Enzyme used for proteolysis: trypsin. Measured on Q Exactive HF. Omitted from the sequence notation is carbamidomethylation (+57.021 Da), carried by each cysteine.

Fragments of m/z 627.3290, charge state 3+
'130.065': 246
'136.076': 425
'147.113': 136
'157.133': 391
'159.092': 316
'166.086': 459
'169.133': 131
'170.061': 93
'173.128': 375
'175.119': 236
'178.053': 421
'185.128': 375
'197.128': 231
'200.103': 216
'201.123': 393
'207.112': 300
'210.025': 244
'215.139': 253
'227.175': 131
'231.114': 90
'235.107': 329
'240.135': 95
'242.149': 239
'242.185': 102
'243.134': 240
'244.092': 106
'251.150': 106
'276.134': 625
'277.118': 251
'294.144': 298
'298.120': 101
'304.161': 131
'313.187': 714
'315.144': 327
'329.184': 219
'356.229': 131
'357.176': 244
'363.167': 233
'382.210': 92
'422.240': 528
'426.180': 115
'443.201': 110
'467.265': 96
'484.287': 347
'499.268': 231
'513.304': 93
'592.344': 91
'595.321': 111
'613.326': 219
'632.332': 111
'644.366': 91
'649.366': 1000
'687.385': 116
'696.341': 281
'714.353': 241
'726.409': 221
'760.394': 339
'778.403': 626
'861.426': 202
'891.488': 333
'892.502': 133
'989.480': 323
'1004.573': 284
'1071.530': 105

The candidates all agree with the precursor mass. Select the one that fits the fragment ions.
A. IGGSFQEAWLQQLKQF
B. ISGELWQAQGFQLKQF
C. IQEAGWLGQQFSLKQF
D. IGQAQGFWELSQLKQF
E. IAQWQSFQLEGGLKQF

Option E. b and y ions that find a matching peak: 3 for A, 4 for B, 4 for C, 3 for D and 13 for E.

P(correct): 0.99
Peak identities: 157.133 [a2]; 159.092 [imm W]; 166.086 [y1]; 185.128 [b2]; 200.103 [internal-AQ]; 207.112 [internal-SF-CO]; 215.139 [internal-LE-CO]; 235.107 [internal-SF]; 242.149 [internal-QL]; 242.185 [internal-LK]; 243.134 [internal-LE]; 244.092 [internal-EGG]; 276.134 [y2-H2O]; 277.118 [y2-NH3]; 294.144 [y2]; 313.187 [b3]; 315.144 [internal-QW]; 356.229 [internal-GGLK]; 357.176 [internal-LEGG]; 363.167 [internal-QSF]; 422.240 [y3]; 443.201 [internal-QWQ]; 499.268 [b4]; 592.344 [y5]; 649.366 [y6]; 696.341 [b6-H2O]; 714.353 [b6]; 760.394 [y7-H2O]; 778.403 [y7]; 861.426 [b7]; 891.488 [y8]; 989.480 [b8]